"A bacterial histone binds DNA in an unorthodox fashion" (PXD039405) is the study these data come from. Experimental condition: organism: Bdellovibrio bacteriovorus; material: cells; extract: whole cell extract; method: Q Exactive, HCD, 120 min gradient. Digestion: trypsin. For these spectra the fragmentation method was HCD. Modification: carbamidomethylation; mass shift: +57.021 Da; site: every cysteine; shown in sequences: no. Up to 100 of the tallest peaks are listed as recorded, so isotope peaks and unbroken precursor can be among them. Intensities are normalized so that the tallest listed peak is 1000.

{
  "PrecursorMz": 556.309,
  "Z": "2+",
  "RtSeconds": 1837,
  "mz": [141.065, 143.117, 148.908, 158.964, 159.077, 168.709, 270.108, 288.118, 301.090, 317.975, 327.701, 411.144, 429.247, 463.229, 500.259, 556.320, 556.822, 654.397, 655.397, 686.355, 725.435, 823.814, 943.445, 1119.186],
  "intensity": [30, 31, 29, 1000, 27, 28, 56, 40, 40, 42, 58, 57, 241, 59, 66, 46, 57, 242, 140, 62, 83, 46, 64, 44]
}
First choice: ASEVAPKPNAK
Posterior probability: 0.99
PTMs: none | Backbone bonds with an ion: 5 of 10 | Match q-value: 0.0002 | Observed mass: 1110.603 Da
Ions assigned:
y(6) 654.397
y(4) 429.247
y(6) isotope 655.397
y(7) 725.435
y(6)++ 327.701
b(3)-H2O 270.108
b(3) 288.118
b(2)-H2O 141.065
b(2) 159.077